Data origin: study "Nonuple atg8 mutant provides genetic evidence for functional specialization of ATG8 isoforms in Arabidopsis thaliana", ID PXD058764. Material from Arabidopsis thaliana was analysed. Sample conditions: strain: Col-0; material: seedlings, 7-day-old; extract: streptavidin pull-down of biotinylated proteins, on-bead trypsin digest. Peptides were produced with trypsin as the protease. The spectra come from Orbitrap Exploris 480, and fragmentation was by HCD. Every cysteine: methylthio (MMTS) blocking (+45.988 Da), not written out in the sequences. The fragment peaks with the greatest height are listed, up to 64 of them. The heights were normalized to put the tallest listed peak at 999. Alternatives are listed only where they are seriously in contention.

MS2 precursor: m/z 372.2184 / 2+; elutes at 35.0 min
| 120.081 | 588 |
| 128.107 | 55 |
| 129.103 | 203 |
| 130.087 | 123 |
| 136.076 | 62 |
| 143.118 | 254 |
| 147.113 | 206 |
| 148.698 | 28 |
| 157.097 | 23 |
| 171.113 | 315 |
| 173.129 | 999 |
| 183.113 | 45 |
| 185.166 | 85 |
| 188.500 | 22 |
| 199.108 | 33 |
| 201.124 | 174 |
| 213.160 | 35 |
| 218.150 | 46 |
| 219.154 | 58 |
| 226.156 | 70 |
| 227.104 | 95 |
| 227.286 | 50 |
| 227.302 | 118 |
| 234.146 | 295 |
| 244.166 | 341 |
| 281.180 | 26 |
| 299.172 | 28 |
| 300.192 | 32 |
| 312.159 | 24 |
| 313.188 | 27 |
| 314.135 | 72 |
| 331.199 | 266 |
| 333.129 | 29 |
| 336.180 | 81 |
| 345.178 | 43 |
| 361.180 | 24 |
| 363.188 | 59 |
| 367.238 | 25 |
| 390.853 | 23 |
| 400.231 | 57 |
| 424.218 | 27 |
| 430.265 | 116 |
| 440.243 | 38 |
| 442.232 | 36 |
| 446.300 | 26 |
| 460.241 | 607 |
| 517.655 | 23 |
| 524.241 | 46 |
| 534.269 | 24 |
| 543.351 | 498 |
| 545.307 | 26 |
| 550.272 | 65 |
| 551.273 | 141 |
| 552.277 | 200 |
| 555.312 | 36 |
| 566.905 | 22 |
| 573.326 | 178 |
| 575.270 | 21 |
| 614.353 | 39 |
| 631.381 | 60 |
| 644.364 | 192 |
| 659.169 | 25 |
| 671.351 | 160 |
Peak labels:
147.113,y1 +K
234.146,y2 +S
363.188,y3 +E
460.241,y4 +P
573.326,y5 +L
644.364,y6 +A
171.113,b2 +VA
129.103,y1-H2O
130.087,y1-NH3
345.178,y3-H2O
442.232,y4-H2O
555.312,y5-H2O
143.118,a2
314.135,int PES
Proposed peptide: VALPESK (very high, 99%)
PTMs: none | Chemical formula: C33H58N8O11 | Precursor mass error: -0.3 ppm | Share of listed intensity explained: 34% | Bond coverage: 6 of 6 | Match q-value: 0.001 | Neutral mass: 742.422 Da | Order taken from the database: none